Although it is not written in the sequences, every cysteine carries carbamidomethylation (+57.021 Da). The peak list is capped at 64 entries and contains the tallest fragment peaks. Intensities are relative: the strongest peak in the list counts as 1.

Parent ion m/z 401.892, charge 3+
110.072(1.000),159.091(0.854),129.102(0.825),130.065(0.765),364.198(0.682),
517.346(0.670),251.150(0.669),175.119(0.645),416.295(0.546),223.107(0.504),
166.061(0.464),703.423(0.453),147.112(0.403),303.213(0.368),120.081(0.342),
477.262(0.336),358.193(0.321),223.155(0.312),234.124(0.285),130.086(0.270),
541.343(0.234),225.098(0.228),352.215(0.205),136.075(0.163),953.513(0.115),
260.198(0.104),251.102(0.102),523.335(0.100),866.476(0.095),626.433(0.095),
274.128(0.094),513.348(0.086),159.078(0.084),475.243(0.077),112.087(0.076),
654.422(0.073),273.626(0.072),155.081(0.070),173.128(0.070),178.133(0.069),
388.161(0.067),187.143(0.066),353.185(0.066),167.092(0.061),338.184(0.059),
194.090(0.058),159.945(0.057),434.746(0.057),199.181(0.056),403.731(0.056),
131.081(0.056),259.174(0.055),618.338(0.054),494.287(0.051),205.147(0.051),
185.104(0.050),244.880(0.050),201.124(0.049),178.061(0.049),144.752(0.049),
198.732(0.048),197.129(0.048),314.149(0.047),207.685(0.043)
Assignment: LHSYWTLKR, almost certain
Modifications: none | Chemical formula: C57H86N16O13 | Share of listed intensity explained: 58% | Bonds covered: 8 of 8 | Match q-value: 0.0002 | Neutral mass: 1202.654 Da | Order taken from the database: none
Fragment matches:
m/z 110.072: immonium H
m/z 112.087: immonium R-NH3
m/z 136.075: immonium Y
m/z 159.091: immonium W
m/z 175.119: y1
m/z 223.107: int SY-CO
m/z 223.155: a2
m/z 225.098: int HS
m/z 251.102: int SY
m/z 251.150: b2
m/z 259.174: y4++
m/z 303.213: y2
m/z 338.184: b3
m/z 352.215: y5++
m/z 364.198: y8+++
m/z 388.161: int HSY
m/z 416.295: y3
m/z 477.262: y7++
m/z 517.346: y4
m/z 703.423: y5
m/z 866.476: y6
m/z 953.513: y7

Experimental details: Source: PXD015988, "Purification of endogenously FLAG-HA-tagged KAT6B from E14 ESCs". The sample material stems from Mus musculus. Sample details: strain: E14 embryonic stem cells; material: nuclear extract; genotype: endogenous N-terminal FLAG-HA-tagged Kat6b; treatment: FLAG affinity purification, bait KAT6B; extract: anti-FLAG pull-down eluate, in-gel trypsin digest. The sample was digested using trypsin. Spectra were acquired by HCD fragmentation; the instrument was Orbitrap Fusion Lumos.